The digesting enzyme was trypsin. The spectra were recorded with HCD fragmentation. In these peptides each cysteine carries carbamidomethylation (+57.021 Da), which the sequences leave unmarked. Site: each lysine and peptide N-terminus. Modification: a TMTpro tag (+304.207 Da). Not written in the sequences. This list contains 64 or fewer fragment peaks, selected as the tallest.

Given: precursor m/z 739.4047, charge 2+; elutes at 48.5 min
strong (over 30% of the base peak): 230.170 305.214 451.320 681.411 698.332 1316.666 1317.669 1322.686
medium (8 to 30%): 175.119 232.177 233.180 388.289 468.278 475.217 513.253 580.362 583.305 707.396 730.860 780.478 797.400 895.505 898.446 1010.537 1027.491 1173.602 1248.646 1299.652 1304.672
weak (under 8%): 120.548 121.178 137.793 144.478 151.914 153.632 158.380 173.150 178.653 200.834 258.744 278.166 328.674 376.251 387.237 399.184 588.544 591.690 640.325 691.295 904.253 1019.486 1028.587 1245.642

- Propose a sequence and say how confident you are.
  YDDVTEK, very strong

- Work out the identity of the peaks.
  305.214 [intact tag], 451.320 [y1], 468.278 [b1], 580.362 [y2], 583.305 [b2], 681.411 [y3], 698.332 [b3], 780.478 [y4], 797.400 [b4], 895.505 [y5], 898.446 [b5], 1010.537 [y6], 1027.491 [b6]